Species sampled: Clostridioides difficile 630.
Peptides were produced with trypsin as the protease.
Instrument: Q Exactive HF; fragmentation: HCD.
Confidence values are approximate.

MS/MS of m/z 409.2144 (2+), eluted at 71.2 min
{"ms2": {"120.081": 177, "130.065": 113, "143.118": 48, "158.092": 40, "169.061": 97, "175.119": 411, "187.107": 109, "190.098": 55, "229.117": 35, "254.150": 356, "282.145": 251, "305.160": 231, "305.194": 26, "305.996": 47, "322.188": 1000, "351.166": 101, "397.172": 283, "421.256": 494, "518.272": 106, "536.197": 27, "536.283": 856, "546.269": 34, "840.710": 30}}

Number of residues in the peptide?
7 amino acid residues.

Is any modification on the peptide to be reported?
Yes. The peptide carries the following: cyclisation to pyroglutamate on the N-terminus.

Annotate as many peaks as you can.
322.188 y2, 536.283 y4, 421.256 y3, 175.119 y1, 254.150 a3, 397.172 b4, 282.145 b3, 305.160 y2-NH3, 120.081 imm F, 518.272 y4-H2O, 169.061 b2, 158.092 y1-NH3, 229.117 int ID

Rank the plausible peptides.
[Gln->pyro-Glu]-QGIDVFR
Confidence: almost certain, 99%
Could also be: nothing close

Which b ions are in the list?
b2, b3 and b4.

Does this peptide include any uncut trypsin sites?
The peptide contains none.